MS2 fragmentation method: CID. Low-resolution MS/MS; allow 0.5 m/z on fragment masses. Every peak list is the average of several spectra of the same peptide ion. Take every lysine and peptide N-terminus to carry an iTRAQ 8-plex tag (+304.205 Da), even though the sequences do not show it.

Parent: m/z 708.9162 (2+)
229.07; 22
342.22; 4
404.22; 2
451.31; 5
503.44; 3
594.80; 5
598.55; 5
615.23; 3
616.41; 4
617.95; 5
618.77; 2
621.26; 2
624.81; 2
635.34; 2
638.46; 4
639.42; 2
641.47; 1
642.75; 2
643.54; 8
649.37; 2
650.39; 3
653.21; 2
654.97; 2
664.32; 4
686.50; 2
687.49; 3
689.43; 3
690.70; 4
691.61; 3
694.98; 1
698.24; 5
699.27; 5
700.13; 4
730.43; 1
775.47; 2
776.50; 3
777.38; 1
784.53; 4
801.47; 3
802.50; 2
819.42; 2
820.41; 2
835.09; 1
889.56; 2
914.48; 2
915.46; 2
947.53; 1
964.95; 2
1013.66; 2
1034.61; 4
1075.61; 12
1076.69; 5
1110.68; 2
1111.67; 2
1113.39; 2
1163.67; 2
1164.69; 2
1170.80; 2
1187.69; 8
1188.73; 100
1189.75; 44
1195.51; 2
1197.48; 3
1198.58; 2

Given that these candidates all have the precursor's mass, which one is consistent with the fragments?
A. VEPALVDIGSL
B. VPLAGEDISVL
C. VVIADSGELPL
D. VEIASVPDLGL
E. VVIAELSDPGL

C: VVIADSGELPL. Matched b and y fragment ions: 3 for A, 2 for B, 15 for C, 3 for D and 8 for E.

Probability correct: 0.99
Fragment matches:
* 1188.73 = b9
* 1189.75 = b9 isotope
* 229.07 = y2
* 1075.61 = b8
* 598.55 = b3-H2O
* 1076.69 = b8 isotope
* 616.41 = b3
* 784.53 = b5-H2O
* 342.22 = y3
* 687.49 = b4
* 615.23 = y6
* 801.47 = y8
* 503.44 = b2
* 802.50 = b5
* 1013.66 = y10
* 404.22 = b1
* 914.48 = y9
* 889.56 = b6
* 915.46 = y9 isotope